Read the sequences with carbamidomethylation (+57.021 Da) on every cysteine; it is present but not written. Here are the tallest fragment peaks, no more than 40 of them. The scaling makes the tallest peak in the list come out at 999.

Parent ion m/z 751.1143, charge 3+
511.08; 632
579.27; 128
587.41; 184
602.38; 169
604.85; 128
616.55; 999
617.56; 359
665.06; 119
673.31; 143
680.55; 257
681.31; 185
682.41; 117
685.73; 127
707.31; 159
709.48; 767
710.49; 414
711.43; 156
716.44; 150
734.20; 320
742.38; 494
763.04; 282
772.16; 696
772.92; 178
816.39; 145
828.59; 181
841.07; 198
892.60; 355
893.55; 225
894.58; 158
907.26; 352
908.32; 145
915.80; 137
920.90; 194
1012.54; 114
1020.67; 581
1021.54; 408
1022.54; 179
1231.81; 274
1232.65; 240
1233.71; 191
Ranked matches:
1. MPVRPIVVPELPTLPSIPAPK (0.90)
PTMs: none; Theoretical neutral mass: 2250.3174 Da; Mass error: +1.6 ppm; Matched intensity: 58%; Species: Ceratopteris richardii
Annotation: b11²⁺ 616.55 | y7 709.48 | b14²⁺ 772.16 | y10²⁺ 511.08 | y10 1020.67 | y7 13C 710.49 | y10 13C 1021.54 | b8 892.60 | b14-H2O²⁺ 763.04 | b11 1231.81 | y13²⁺ 680.55 | b11 13C 1232.65 | b8 13C 893.55 | b17²⁺ 920.90 | b12²⁺ 665.06 | y19²⁺ 1012.54

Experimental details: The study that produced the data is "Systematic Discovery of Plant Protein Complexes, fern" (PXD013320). The sample was taken from Ceratopteris richardii. Recorded for this sample: run type: fraction series; material: frond extract; extract: native extract, size exclusion chromatography. Protease for the digest: trypsin. Instrument = Orbitrap Fusion. Expect fragment mass errors of up to 0.5 m/z.